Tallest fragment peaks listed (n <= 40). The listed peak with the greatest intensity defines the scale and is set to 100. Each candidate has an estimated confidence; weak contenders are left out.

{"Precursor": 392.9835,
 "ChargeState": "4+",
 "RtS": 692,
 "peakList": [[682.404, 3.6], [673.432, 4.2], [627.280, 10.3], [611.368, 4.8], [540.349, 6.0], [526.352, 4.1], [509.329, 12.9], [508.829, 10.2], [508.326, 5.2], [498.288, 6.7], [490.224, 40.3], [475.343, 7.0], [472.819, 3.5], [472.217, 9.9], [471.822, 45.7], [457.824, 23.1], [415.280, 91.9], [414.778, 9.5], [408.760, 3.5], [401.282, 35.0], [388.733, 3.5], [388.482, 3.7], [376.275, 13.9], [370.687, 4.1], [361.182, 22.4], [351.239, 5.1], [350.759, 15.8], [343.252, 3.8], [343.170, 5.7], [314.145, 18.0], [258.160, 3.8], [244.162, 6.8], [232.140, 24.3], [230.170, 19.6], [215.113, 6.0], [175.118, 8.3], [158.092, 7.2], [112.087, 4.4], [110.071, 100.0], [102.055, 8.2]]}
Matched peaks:
| m/z | ion |
|---|---|
| 175.118 | y1 |
| 232.140 | y2 |
| 361.182 | y3 |
| 490.224 | y4 |
| 627.280 | y5 |
| 314.145 | y5++ |
| 370.687 | y6++ |
| 343.252 | b1 |
| 350.759 | b2++ |
| 415.280 | b3++ |
| 471.822 | b4++ |
| 540.349 | b5++ |
| 158.092 | y1-NH3 |
| 215.113 | y2-NH3 |
| 343.170 | y3-H2O |
| 472.217 | y4-H2O |
| 388.482 | p-H2O++++ |
| 102.055 | imm E |
| 110.071 | imm H |
| 112.087 | imm R-NH3 |
| 230.170 | tag ion |
| 388.733 | p-H2O++++ 13C |
Leading candidate: (tmt)-LK(tmt)ELHEEGR
Match confidence: 0.99
Runners-up: none
Modified residues: a TMT 6/10/11-plex tag on the N-terminus and a TMT 6/10/11-plex tag on K2 | Molecular formula: C63[13C]8H119N17[15N]2O20 | Calculated monoisotopic mass: 1567.9088 Da | Share of listed intensity explained: 74% | Measured neutral mass: 1567.905 Da

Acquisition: The sample material stems from Qipengyuania flava. Sample details: strain: 21-3; genome: CP032228; material: cells; genotype: wild type; medium: 2216E marine broth in artificial seawater. The peptides result from digestion with trypsin. Measured on Q Exactive Plus (HCD).